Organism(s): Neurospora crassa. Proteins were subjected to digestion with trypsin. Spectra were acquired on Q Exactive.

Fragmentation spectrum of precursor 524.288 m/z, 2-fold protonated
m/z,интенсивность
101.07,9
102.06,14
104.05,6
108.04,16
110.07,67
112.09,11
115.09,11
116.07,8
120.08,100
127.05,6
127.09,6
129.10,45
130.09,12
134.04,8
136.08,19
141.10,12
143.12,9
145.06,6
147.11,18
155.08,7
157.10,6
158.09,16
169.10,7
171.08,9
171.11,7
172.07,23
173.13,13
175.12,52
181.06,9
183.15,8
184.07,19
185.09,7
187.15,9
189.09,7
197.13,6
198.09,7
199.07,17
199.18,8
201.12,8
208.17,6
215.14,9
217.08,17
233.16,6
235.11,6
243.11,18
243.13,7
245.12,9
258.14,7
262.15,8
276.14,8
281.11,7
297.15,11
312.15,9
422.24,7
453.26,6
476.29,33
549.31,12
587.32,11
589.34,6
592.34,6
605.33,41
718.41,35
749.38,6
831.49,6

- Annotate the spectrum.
  102.06: a1 | 112.09: imm R-NH3 | 158.09: y1-NH3 | 175.12: y1 | 189.09: a2 | 199.07: b2-H2O | 217.08: b2 | 245.12: y2-NH3 | 262.15: y2 | 312.15: b3-H2O | 476.29: y4 | 587.32: y5-H2O | 605.33: y5 | 718.41: y6 | 831.49: y7

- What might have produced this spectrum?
  ESILETLSR (confidence 99%)

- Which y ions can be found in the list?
  y1, y2, y4, y5, y6 and y7.

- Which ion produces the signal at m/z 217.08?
  Assignment for m/z 217.08: b2, i.e. the first 2 residues (ES), charge 1+.

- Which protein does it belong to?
  Zinc-containing alcohol dehydrogenase (mig-6, Q7S0R4), residues 276 to 284.